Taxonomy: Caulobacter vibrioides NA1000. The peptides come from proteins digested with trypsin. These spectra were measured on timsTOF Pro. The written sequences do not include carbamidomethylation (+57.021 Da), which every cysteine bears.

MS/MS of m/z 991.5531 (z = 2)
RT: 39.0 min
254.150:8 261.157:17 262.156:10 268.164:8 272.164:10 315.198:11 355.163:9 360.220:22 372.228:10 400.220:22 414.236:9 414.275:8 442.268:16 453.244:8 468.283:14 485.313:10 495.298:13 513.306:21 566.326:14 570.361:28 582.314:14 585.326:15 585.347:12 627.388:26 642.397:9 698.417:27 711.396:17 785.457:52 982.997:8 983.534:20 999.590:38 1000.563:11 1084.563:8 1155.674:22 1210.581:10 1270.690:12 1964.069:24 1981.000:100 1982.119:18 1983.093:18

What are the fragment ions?
y3 +GGK 261.157 | y4 +V 360.220 | y6 +PL 570.361 | y7 +G 627.388 | y8 +A 698.417 | y9 +S 785.457 | y11 +TL 999.590 | y13 +GV 1155.674 | y14 +D 1270.690 | b3 +LSA 272.164 | b5 +AV 442.268 | b6 +A 513.306 | b11 983.534 | b12 +T 1084.563 | b3-18 254.150 | b6-18 495.298 | b7-18 566.326 | a5 414.275 | a6 485.313

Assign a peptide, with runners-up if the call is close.
LSAAVAAQDGVTLSAGPLVGGK (confidence 99%)